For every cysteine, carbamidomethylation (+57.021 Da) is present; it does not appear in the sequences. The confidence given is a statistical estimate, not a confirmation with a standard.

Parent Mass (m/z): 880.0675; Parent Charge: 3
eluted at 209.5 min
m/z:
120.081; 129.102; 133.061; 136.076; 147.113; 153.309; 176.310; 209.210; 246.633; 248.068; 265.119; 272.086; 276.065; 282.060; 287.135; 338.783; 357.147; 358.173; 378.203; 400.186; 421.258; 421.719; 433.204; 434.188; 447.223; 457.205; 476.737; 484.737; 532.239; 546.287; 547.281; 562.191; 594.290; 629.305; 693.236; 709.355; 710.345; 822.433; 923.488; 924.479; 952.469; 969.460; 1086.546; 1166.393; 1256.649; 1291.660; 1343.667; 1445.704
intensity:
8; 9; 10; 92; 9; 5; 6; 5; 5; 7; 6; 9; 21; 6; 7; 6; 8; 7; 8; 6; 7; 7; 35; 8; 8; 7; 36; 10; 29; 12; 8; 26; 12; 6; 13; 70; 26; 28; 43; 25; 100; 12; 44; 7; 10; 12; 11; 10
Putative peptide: DCSQAMLNGDTTSGLYTIYLNGDK as its M+1 isotope
Confidence: likely
Runners-up: DCSQAMLN(deam)GDTTSGLYTIYLNGDK (unlikely)
The 1 Da shift has two readings: isotope or deamidation.
Species: Homo sapiens
Neutral mass: 2637.181 Da (M+1 peak)
Labelled peaks (top candidate): 147.113 = y_1, 433.204 = y_4, 546.287 = y_5, 709.355 = y_6, 822.433 = y_7, 923.488 = y_8, 1086.546 = y_9, 1256.649 = y_11, 1343.667 = y_12, 276.065 = b_2, 562.191 = b_5, 693.236 = b_6, 129.102 = y_1-H2O, 248.068 = a_2, 265.119 = internal YT, 287.135 = internal SQA, 378.203 = internal LYT, 400.186 = internal LNGD, 136.076 = imm Y

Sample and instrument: Source species: Homo sapiens. Experimental condition: fraction: 08. Enzymatic digestion was performed using trypsin. Acquired with HCD fragmentation.